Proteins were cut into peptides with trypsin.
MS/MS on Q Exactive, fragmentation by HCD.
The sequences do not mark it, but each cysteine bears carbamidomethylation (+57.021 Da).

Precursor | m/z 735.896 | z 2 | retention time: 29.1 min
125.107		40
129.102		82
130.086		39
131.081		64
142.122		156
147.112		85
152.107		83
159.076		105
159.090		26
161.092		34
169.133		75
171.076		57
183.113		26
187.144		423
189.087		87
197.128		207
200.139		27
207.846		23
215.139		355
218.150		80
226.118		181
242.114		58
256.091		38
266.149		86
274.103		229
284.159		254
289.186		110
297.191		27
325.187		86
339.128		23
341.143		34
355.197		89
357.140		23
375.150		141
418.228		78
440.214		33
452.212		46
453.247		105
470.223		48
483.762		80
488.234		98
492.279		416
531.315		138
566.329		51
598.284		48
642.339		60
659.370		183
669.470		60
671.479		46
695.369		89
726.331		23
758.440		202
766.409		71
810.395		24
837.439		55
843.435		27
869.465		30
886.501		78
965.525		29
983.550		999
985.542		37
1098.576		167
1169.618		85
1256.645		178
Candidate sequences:
* LTSADPQVQLEAAK [0.99]
Modified residues: none | Chemical formula: C63H107N17O23 | Share of listed intensity explained: 84% | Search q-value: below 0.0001 | Precursor neutral mass: 1469.777 Da | Order taken from the database: L1-T2
Ion assignments: 129.10 is y1-H2O, 130.09 is y1-NH3, 131.08 is SA-CO internal, 147.11 is y1, 159.08 is SA internal, 161.09 is TS-CO internal, 171.08 is TS-H2O internal, 187.14 is a2, 189.09 is TS internal, 197.13 is b2-H2O, 200.14 is y2-H2O, 215.14 is b2, 218.15 is y2, 226.12 is PQ internal, 256.09 is SAD-H2O internal, 274.10 is SAD internal, 284.16 is b3-H2O, 289.19 is y3, 325.19 is PQV internal, 341.14 is DPQ internal, 355.20 is b4-H2O, 375.15 is TSAD internal, 418.23 is y4, 440.21 is DPQV internal, 453.25 is PQVQ internal, 470.22 is b5-H2O, 483.76 is y9-NH3²⁺, 488.23 is b5, 492.28 is y9²⁺, 531.32 is y5, 566.33 is PQVQL internal, 642.34 is y6-NH3, 659.37 is y6, 695.37 is PQVQLE internal, 758.44 is y7, 869.47 is y8-NH3, 886.50 is y8, 983.55 is y9, 1098.58 is y10, 1169.62 is y11, 1256.65 is y12